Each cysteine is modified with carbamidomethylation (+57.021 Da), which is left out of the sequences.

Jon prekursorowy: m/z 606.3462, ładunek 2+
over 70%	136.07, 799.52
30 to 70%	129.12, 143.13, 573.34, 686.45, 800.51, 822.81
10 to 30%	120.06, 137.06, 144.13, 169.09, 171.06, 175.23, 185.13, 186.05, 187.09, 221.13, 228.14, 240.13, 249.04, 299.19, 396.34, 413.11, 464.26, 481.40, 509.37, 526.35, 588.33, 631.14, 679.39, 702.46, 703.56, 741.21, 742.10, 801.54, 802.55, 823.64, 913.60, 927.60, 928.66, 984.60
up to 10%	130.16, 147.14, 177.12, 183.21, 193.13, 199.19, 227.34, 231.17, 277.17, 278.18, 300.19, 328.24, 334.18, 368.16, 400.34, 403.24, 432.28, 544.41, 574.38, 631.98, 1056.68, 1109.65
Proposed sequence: LNANIIGINNR
Match probability: 99%
Mods: none | Elemental formula: C51H90N18O16 | Monoisotopic mass: 1210.6782 Da | Error: -0.3 ppm | Share of listed intensity explained: 38% | Observed mass: 1210.678 Da
Peak labels:
- y1, 175.23
- y3, 403.24
- y5, 573.34
- y6, 686.45
- y7, 799.52
- y7(2+), 400.34
- y8, 913.60
- y9, 984.60
- b2, 228.14
- b3, 299.19
- b4, 413.11
- b5, 526.35
- b5-NH3, 509.37
- b7-NH3, 679.39
- y5 M+1, 574.38
- y7 M+1, 800.51

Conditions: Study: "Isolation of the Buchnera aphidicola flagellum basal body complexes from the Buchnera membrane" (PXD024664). The biological material was derived from Buchnera aphidicola str. APS (Acyrthosiphon pisum). Experimental condition: strain: APS (symbiont of Acyrthosiphon pisum); material: Buchnera cells isolated from pea aphids; host: Acyrthosiphon pisum line LSR1, 4th instar. Digestion enzyme: trypsin. Acquisition was done on Orbitrap Fusion. Expect fragment mass errors of up to 0.5 m/z.